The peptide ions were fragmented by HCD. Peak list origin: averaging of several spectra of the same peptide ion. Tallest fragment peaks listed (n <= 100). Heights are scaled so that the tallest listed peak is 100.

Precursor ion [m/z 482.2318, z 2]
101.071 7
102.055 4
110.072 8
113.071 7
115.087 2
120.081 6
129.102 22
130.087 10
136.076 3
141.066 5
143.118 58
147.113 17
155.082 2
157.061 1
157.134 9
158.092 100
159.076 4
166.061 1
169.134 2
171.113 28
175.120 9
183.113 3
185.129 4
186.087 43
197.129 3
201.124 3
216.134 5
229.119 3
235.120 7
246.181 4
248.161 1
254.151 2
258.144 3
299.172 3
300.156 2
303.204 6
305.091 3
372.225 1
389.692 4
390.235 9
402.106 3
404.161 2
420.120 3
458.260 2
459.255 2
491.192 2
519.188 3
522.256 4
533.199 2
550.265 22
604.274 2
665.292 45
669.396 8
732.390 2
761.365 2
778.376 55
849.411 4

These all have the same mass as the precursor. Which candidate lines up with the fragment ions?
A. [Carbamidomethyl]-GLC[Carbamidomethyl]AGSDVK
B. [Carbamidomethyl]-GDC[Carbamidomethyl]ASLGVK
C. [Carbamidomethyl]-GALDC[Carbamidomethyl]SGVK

C; [Carbamidomethyl]-GALDC[Carbamidomethyl]SGVK. Ion matches (b and y): 3 for A, 4 for B and 11 for C.

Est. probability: 99%
Ions assigned: [(147.113, "y(1)+"), (246.181, "y(2)+"), (303.204, "y(3)+"), (390.235, "y(4)+"), (550.265, "y(5)+"), (665.292, "y(6)+"), (778.376, "y(7)+"), (389.692, "y(7)++"), (849.411, "y(8)+"), (186.087, "b(2)+"), (299.172, "b(3)+"), (129.102, "y(1)-H2O+"), (130.087, "y(1)-NH3+"), (372.225, "y(4)-H2O+"), (158.092, "a(2)+"), (157.134, "int AL-CO"), (185.129, "int AL"), (201.124, "int LD-CO"), (229.119, "int LD"), (300.156, "int ALD"), (305.091, "int C[Carbamidomethyl]SG"), (404.161, "int C[Carbamidomethyl]SGV"), (420.120, "int DC[Carbamidomethyl]SG")]